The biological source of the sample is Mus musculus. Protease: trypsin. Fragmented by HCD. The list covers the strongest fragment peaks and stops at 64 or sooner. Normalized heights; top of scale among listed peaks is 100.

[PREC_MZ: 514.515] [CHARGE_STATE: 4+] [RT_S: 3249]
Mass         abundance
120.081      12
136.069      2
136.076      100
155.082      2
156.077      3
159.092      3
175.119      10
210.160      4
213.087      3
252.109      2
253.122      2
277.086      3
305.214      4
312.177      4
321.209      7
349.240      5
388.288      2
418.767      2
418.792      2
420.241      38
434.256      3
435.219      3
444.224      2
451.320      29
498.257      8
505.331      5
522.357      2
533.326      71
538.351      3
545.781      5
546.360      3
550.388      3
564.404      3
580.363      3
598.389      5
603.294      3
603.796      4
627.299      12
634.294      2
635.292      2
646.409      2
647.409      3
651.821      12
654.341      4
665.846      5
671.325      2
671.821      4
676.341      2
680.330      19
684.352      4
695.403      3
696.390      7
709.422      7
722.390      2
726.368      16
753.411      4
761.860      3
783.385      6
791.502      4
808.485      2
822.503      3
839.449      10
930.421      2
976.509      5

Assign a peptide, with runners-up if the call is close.
- [+304.2071]-DLYGPDNHLVEWHR: 0.99

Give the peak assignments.
Y immonium (136.076); GP internal (155.082); W immonium (159.092); y1 (175.119); PD internal (213.087); NH internal (252.109); intact tag (305.214); y2 (312.177); b1 (420.241); y3 (498.257); a2 (505.331); b2 (533.326); y8++ (545.781); y9++ (603.294); y9++ isotope (603.796); y4 (627.299); y10++ (651.821); y11-H2O++ (671.325); y11-NH3++ (671.821); PDNHLV internal (676.341); y11++ (680.330); b3 (696.390); y5 (726.368); b4 (753.411); y12++ (761.860); y6 (839.449); y7 (976.509)

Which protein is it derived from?
SWI/SNF-related matrix-associated actin-dependent regulator of chromatin subfamily D member 1 (Smarcd1, Q61466), residues 247 to 260; it is shared, with other genes numbering 1.